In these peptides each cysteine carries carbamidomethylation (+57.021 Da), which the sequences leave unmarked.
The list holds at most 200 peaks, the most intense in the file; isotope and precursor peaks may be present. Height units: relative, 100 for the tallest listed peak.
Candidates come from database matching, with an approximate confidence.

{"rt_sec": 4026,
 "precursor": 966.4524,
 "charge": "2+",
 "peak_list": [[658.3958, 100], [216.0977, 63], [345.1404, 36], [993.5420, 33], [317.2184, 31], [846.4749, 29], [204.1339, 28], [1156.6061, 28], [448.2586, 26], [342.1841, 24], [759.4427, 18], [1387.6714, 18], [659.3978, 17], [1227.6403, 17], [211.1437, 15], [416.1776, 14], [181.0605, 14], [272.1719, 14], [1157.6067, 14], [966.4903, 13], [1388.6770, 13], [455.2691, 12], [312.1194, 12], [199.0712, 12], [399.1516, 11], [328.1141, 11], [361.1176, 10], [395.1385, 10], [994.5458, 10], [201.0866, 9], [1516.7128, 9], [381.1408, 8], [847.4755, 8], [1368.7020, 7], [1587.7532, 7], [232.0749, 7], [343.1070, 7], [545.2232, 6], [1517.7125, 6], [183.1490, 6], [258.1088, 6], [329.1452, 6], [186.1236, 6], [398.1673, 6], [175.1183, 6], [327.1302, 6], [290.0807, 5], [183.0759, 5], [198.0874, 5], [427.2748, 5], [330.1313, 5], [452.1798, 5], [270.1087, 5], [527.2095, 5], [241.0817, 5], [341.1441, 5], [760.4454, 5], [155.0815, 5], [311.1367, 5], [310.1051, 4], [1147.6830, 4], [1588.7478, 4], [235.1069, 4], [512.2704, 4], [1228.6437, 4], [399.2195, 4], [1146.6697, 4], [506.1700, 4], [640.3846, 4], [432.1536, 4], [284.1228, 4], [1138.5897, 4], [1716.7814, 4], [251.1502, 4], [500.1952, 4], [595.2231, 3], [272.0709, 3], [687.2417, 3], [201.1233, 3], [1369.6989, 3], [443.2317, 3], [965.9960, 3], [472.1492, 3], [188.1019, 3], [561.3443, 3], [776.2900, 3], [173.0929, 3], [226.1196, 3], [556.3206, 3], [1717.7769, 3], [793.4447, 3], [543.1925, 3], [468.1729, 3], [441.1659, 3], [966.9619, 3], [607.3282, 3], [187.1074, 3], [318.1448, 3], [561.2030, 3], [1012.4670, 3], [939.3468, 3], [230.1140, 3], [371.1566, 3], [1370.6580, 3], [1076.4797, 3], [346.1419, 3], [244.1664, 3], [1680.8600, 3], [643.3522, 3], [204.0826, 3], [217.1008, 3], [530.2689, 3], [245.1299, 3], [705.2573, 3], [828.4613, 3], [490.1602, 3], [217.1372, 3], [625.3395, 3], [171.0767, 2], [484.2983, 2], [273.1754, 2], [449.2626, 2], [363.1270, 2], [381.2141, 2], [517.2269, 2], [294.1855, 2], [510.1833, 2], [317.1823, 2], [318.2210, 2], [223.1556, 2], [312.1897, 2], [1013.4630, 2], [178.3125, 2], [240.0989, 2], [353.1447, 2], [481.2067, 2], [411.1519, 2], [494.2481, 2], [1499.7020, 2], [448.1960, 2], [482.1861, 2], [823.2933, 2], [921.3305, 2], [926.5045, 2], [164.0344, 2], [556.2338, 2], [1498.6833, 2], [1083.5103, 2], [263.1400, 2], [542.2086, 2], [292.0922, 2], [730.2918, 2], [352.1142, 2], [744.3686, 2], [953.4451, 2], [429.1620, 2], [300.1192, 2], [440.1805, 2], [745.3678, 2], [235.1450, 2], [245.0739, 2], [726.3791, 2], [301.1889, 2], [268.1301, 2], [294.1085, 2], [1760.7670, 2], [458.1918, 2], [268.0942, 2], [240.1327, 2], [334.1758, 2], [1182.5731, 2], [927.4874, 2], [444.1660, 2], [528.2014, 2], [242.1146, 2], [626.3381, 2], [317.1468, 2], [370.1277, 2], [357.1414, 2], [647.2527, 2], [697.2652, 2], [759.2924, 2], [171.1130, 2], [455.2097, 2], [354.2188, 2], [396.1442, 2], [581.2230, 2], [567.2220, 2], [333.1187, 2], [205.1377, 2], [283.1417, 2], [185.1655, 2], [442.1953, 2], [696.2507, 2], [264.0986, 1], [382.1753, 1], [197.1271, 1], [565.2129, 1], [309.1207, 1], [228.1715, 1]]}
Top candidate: SQEAECAYFSTPLMLGK
Match probability: 99%
Competing matches: none close
Molecular formula: C84H130N20O28S2; Theoretical neutral mass: 1930.8805 Da; Precursor mass error: +5.1 ppm; Intensity explained: 72%; Bonds covered: 14 of 16; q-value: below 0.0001; Precursor neutral mass: 1930.890 Da
Ions assigned:
658.3958 → y6
216.0977 → b2
345.1404 → b3
993.5420 → y9
317.2184 → y3
846.4749 → y8
204.1339 → y2
1156.6061 → y10
448.2586 → y4
342.1841 → PLM internal
759.4427 → y7
1387.6714 → y12
659.3978 → y6+i
1227.6403 → y11
211.1437 → PL internal
416.1776 → b4
1157.6067 → y10+i
1388.6770 → y12+i
455.2691 → PLML internal
312.1194 → EAE-H2O internal
199.0712 → b2-NH3
399.1516 → b4-NH3
328.1141 → b3-NH3
361.1176 → AEC internal
395.1385 → CAY internal
994.5458 → y9+i
201.0866 → EA internal
1516.7128 → y13
847.4755 → y8+i
1587.7532 → y14
232.0749 → CA internal
343.1070 → AEC-H2O internal
545.2232 → b5
1517.7125 → y13+i
183.1490 → PL-CO internal
258.1088 → QE internal
329.1452 → QEA internal
186.1236 → y2-H2O
398.1673 → b4-H2O
327.1302 → b3-H2O
290.0807 → EC internal
183.0759 → EA-H2O internal
198.0874 → b2-H2O
330.1313 → EAE internal
527.2095 → b5-H2O
760.4454 → y7+i
311.1367 → YF internal
1588.7478 → y14+i
235.1069 → AY internal
1228.6437 → y11+i
432.1536 → AECA internal
1138.5897 → y10-H2O
1716.7814 → y15
272.0709 → EC-H2O internal
687.2417 → b6-H2O
443.2317 → TPLM internal
188.1019 → a2
561.3443 → y5
776.2900 → b7
173.0929 → EA-CO internal
1717.7769 → y15+i
187.1074 → y2-NH3
939.3468 → b8
230.1140 → QE-CO internal
1370.6580 → y12-NH3
346.1419 → b3+i
217.1008 → b2+i
245.1299 → LM internal
705.2573 → b6
828.4613 → y8-H2O
490.1602 → EAEC internal
217.1372 → LM-CO internal
449.2626 → y4+i
517.2269 → a5
318.2210 → y3+i
312.1897 → TPL internal
240.0989 → QE-H2O internal
1499.7020 → y13-NH3
542.2086 → CAYF internal
317.1468 → a3
171.1130 → LG internal
396.1442 → CAY internal+i
205.1377 → y2+i
283.1417 → YF-CO internal
382.1753 → AYF internal

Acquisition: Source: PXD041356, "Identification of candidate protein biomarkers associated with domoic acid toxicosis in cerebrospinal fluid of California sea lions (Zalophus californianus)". In terms of species, the sample is from Zalophus californianus. The sample: material: cerebrospinal fluid; setting: stranded animals in rehabilitation, collected post-mortem. The proteins underwent trypsin digestion. Tandem mass spectra were obtained on Orbitrap Fusion Lumos.